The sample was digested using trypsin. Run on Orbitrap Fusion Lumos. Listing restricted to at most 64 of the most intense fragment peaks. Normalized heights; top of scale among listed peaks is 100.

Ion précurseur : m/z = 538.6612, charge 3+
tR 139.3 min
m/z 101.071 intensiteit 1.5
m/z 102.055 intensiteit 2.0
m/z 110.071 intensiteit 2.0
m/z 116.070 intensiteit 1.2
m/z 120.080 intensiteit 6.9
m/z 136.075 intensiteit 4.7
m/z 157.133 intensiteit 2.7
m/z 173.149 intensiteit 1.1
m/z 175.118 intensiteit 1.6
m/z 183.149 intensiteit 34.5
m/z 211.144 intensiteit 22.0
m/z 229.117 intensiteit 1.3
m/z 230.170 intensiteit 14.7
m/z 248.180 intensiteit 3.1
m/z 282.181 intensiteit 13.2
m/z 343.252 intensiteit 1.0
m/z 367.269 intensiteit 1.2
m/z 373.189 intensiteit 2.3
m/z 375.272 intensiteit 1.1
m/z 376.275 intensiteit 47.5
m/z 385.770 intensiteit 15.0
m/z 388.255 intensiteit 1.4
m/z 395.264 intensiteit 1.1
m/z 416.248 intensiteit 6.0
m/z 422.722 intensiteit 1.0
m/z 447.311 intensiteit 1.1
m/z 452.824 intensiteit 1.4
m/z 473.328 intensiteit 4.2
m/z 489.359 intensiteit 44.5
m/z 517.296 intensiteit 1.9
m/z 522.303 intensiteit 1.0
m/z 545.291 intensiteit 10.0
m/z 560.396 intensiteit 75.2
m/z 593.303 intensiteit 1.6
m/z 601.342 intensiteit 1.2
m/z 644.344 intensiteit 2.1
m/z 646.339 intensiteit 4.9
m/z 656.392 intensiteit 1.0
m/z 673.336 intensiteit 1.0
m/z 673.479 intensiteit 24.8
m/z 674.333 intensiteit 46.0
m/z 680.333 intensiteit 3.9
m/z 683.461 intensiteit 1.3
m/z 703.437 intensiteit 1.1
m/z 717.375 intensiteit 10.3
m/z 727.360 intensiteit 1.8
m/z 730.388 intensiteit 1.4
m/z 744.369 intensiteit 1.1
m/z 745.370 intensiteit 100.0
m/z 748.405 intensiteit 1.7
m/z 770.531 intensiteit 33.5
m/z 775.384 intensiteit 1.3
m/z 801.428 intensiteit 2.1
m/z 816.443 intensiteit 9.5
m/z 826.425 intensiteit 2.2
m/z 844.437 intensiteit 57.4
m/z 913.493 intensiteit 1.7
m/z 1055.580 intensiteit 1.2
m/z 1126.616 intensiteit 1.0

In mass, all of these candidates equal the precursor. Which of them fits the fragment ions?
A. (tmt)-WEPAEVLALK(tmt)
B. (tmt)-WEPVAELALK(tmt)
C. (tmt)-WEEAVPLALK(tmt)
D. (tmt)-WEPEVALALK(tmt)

Chosen: C ((tmt)-WEEAVPLALK(tmt)).

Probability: 0.99
What each peak is:
102.055,E immonium
183.149,PL-CO internal
211.144,PL internal
230.170,cleaved tag
282.181,PLA internal
376.275,y1
385.770,y5^2+
388.255,a1
395.264,PLAL internal
416.248,b1
489.359,y2
517.296,a2
545.291,b2
560.396,y3
646.339,a3
673.479,y4
674.333,b3
717.375,a4
727.360,b4-H2O
745.370,b4
770.531,y5
816.443,a5
826.425,b5-H2O
844.437,b5